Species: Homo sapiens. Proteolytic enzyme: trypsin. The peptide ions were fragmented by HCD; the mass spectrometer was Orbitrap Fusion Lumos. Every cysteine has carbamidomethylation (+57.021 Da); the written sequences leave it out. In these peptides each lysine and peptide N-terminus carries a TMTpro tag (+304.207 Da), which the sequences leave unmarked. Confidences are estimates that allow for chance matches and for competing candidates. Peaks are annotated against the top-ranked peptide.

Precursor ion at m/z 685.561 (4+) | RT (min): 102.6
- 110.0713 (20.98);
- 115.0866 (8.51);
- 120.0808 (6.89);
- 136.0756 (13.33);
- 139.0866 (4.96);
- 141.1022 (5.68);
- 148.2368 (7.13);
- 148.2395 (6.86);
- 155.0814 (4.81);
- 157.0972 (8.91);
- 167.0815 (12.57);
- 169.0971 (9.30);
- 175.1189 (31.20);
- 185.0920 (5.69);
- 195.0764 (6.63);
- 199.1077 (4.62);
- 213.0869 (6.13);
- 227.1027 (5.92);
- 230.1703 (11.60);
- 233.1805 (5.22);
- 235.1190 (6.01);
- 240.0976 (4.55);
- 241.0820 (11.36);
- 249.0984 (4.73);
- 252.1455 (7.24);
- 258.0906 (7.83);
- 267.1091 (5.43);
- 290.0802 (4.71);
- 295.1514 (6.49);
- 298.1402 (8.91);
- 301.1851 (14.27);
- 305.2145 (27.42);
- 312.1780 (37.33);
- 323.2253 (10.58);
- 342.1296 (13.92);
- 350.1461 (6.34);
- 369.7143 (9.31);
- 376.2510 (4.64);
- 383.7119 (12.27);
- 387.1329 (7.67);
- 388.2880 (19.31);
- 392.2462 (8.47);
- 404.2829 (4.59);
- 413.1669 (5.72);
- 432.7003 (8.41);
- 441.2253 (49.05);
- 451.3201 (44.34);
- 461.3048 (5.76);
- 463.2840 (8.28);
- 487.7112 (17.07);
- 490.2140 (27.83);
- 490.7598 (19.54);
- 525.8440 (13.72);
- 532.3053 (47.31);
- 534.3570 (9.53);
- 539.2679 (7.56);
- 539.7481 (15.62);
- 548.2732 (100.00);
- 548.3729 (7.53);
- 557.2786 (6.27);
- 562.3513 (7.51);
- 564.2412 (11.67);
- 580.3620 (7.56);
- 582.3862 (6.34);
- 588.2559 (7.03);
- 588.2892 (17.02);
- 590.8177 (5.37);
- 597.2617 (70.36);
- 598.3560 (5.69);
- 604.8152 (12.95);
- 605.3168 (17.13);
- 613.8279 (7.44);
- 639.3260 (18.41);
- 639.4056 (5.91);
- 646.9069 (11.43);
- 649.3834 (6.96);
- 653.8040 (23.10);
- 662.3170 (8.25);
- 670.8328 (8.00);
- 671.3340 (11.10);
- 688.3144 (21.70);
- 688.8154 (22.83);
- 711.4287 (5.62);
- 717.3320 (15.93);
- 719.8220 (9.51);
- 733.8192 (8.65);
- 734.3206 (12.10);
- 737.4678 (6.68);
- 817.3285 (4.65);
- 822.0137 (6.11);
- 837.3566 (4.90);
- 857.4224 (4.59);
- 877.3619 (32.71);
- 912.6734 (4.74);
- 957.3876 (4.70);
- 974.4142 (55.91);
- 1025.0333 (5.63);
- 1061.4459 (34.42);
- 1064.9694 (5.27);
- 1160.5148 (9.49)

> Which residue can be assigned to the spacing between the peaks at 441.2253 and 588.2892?
The gap is 147.0639, which matches phenylalanine (F), residue mass 147.0684.

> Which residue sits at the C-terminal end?
Arginine [R].

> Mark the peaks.
175.1189 (y1+); 312.1780 (y2+); 441.2253 (y3+); 588.2892 (y4+); 717.3320 (y5+); 877.3619 (y6+); 974.4142 (y7+); 487.7112 (y7++); 1061.4459 (y8+); 1160.5148 (y9+); 392.2462 (b1+); 463.2840 (b2+); 432.7003 (b5++); 490.2140 (b6++); 539.7481 (b7++); 597.2617 (b8++); 653.8040 (b9++); 733.8192 (b10++); 295.1514 (y2-NH3+); 957.3876 (y7-NH3+); 532.3053 (b3-H3PO4+); 383.7119 (b5-H3PO4++); 490.7598 (b7-H3PO4++); 548.2732 (b8-H3PO4++); 588.2559 (b8-H2O++); 604.8152 (b9-H3PO4++); 157.0972 (int SP-CO); 167.0815 (int SP-H2O); 185.0920 (int SP); 235.1190 (int PH); 249.0984 (int EH-H2O); 258.0906 (int PC); 267.1091 (int EH); 290.0802 (int CE); 350.1461 (int PHD); 387.1329 (int PCE); 564.2412 (int PHDVD); 110.0713 (imm(H)); 120.0808 (imm(F)); 305.2145 (whole tag); 605.3168 (b9-H3PO4++ iso1); 734.3206 (b10++ iso1)

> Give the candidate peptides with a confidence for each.
SAS(ph)PHDVDLCLVSPCEFEHR
How sure: 99%

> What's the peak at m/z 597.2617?
m/z 597.2617: b8++, the first 8 residues (SASPHDVD), charge 2+.

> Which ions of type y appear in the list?
y1, y2, y3, y4, y5, y6, y7, y8 and y9.